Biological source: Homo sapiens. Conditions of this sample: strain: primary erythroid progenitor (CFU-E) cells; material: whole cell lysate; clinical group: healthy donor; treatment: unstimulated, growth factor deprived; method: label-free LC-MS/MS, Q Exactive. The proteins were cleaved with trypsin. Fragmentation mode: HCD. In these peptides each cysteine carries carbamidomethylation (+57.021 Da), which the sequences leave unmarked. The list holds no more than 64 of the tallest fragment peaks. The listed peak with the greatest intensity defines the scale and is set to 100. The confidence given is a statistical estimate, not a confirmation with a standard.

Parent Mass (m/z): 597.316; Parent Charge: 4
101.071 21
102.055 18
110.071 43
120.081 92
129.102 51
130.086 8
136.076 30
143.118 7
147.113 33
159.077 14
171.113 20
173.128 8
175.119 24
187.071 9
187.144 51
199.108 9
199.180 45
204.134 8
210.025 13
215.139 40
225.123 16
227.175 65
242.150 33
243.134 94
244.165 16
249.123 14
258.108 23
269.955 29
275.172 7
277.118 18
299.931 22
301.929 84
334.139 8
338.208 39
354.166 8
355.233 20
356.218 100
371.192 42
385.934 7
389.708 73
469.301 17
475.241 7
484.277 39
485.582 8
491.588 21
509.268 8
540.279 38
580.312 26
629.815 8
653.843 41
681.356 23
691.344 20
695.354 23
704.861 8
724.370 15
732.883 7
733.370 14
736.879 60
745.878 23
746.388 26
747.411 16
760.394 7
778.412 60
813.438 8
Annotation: 147.113 [y1 +K] | 204.134 [y2 +G] | 275.172 [y3 +A] | 509.268 [y5 +SF] | 580.312 [y6 +A] | 681.356 [y7 +T] | 778.412 [y8 +P] | 389.708 [y8²⁺] | 724.370 [y20³⁺] | 215.139 [b2 +TI] | 813.438 [b7] | 540.279 [b9²⁺ +HE] | 653.843 [b11²⁺ +LN] | 129.102 [y1-H2O] | 130.086 [y1-NH3] | 760.394 [y8-H2O] | 695.354 [b12-H2O²⁺] | 745.878 [b13-H2O²⁺] | 746.388 [b13-NH3²⁺] | 187.144 [a2] | 102.055 [imm. E] | 110.071 [imm. H] | 120.081 [imm. F]
Call: TIDDRIVHELNTTVPTASFAGK via the M+1 peak - moderate, 80% or TIDDRIVHELN[+0.9840]TTVPTASFAGK - very low, 5%
Species: Homo sapiens
Neutral mass: 2385.235 Da (M+1 peak)